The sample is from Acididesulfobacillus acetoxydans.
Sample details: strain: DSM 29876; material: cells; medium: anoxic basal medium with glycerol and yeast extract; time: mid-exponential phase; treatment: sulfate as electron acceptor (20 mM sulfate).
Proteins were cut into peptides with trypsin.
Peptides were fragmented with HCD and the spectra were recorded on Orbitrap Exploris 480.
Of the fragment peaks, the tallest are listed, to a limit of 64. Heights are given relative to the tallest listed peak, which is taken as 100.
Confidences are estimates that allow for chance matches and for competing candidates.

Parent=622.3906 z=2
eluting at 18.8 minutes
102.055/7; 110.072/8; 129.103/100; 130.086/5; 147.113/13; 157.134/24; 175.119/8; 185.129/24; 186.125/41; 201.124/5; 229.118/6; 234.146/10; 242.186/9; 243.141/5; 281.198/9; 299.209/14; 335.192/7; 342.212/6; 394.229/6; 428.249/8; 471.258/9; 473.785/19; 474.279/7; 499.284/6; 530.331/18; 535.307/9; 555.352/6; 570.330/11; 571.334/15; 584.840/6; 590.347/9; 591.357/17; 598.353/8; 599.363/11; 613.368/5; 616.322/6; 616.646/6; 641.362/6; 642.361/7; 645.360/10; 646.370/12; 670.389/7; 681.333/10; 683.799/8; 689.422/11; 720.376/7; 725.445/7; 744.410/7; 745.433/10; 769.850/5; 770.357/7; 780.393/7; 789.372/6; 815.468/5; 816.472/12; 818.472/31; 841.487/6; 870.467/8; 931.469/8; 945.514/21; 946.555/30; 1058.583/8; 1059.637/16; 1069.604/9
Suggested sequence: AIIKEVALATSK - near certain, 99%
Formula: C56H102N14O17 | Bond coverage: 9 of 11 | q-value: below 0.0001 | Protein: Electron transfer flavoprotein subunit alpha (DEACI_0460, A0A8S0WVS4) | Protein positions: 190-201 | Species: Acididesulfobacillus acetoxydans | Residues the ladder does not order: A1-I2, L8-A9
Peak assignments:
* 102.055 = E immonium
* 129.103 = y1-18
* 130.086 = y1-17
* 147.113 = y1
* 157.134 = a2
* 185.129 = b2
* 234.146 = y2
* 335.192 = y3
* 473.785 = y9(2+)
* 530.331 = y10(2+)
* 555.352 = b5
* 590.347 = y6
* 613.368 = p-18(2+)
* 689.422 = y7
* 725.445 = b7
* 818.472 = y8
* 946.555 = y9
* 1059.637 = y10
Probably mixed in: GKIEAVGGKVEVG/2 at m/z 621.86, with b2 186.125, b3 299.209, b4 428.249, y7 645.360, y9 815.468